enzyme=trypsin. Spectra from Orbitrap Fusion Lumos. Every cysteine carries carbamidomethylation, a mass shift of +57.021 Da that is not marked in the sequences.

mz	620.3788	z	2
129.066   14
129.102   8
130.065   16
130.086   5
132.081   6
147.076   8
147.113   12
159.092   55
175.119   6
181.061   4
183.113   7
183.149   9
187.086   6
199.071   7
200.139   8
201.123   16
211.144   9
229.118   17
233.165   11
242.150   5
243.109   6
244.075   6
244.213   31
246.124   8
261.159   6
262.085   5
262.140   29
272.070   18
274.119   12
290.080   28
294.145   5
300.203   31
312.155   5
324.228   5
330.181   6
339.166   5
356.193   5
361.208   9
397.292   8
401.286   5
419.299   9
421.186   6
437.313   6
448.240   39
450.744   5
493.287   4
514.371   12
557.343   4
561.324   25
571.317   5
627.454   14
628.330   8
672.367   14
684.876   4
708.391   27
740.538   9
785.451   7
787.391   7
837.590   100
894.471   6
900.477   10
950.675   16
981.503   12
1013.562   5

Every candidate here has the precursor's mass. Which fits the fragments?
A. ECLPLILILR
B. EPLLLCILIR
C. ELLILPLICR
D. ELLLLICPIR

A = ECLPLILILR. The number of matched b and y ions is 9 for A, 3 for B, 3 for C and 1 for D.

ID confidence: firm, 99%
Annotation:
ion	m/z
y(1) +R	175.119
y(3) +IL	401.286
y(4) +L	514.371
y(5) +I	627.454
y(6) +L	740.538
y(7) +P	837.590
y(7)^2	419.299
y(8) +L	950.675
b(2) +EC	290.080
b(2)-18	272.070
a(2)	262.085
internal-LPL	324.228
internal-LPLI	437.313